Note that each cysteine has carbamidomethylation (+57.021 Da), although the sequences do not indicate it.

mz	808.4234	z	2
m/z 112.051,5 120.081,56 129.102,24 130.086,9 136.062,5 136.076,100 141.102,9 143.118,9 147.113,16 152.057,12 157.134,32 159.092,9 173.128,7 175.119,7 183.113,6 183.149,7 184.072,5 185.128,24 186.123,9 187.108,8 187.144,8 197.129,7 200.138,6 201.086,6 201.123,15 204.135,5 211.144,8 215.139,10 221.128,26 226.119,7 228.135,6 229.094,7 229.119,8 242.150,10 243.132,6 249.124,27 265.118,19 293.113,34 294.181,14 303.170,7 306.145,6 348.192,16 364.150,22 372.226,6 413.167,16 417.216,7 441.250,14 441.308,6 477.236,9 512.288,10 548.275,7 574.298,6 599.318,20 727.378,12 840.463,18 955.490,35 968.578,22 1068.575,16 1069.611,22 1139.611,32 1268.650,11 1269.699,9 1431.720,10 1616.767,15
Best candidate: ALYEALDLQSAFFK (99%)
Molecular formula: C77H114N16O22 | Mass error: +1.8 ppm | Bonds covered: 12 of 13 | Protein: Farnesyl pyrophosphate synthase (Fdps, Q920E5) | Protein positions: 303-316
Ion assignments:
147.113 → y1
294.181 → y2
441.250 → y3
512.288 → y4
599.318 → y5
727.378 → y6
840.463 → y7
955.490 → y8
1068.575 → y9
1139.611 → y10
1268.650 → y11
1431.720 → y12
185.128 → b2
348.192 → b3
477.236 → b4
548.275 → b5
129.102 → y1-H2O
130.086 → y1-NH3
157.134 → a2
201.086 → int. EA
201.123 → int. LD-CO
229.119 → int. LD
242.150 → int. LQ
265.118 → int. YE-CO
293.113 → int. YE
306.145 → int. SAF
364.150 → int. YEA
120.081 → immonium F
136.076 → immonium Y

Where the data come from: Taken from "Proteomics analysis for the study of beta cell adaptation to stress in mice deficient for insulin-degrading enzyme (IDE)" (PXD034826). The sample comes from Mus musculus. Protease used: trypsin. Instrument = timsTOF. Peaks come from MaxQuant's processed lists, in which most multiply charged fragments are given as 1+.